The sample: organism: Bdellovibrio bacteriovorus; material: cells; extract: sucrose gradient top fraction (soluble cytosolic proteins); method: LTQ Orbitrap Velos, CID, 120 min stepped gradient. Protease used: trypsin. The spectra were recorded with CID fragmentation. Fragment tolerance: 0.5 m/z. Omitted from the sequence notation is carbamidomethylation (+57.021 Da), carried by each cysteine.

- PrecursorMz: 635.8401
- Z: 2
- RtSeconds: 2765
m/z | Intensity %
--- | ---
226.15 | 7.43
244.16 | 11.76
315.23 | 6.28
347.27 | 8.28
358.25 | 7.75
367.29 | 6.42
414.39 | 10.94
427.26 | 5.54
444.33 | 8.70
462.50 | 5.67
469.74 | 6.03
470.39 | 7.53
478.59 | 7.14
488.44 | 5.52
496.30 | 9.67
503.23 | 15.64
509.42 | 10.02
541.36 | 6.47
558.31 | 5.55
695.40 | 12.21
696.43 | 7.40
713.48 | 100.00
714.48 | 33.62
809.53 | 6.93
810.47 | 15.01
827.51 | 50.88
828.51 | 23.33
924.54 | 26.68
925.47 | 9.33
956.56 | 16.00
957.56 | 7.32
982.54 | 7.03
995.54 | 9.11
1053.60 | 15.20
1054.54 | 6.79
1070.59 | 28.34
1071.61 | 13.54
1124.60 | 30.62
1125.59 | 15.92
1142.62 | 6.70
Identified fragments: 347.27 [y3+ +AEK], 503.23 [y4+ +R], 713.48 [y6+ +PL], 827.51 [y7+ +N], 414.39 [y7++], 956.56 [y8+ +E], 1070.59 [y9+ +N], 315.23 [b3+ +SIN], 444.33 [b4+ +E], 558.31 [b5+ +N], 924.54 [b8+ +PLR], 995.54 [b9+ +A], 1124.60 [b10+ +E], 695.40 [y6-H2O+], 809.53 [y7-H2O+], 810.47 [y7-NH3+], 1053.60 [y9-NH3+], 427.26 [b4-NH3+], 541.36 [b5-NH3+], 714.48 [y6+ M+1], 828.51 [y7+ M+1], 925.47 [b8+ M+1], 957.56 [y8+ M+1], 1054.54 [y9-NH3+ M+1], 1071.61 [y9+ M+1], 1125.59 [b10+ M+1]
Possible peptides: {"SINENPLRAEK": "almost certain"}
Error: -1.6 ppm
Share of listed intensity explained: 82%
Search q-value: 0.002
Protein's organism: Bdellovibrio bacteriovorus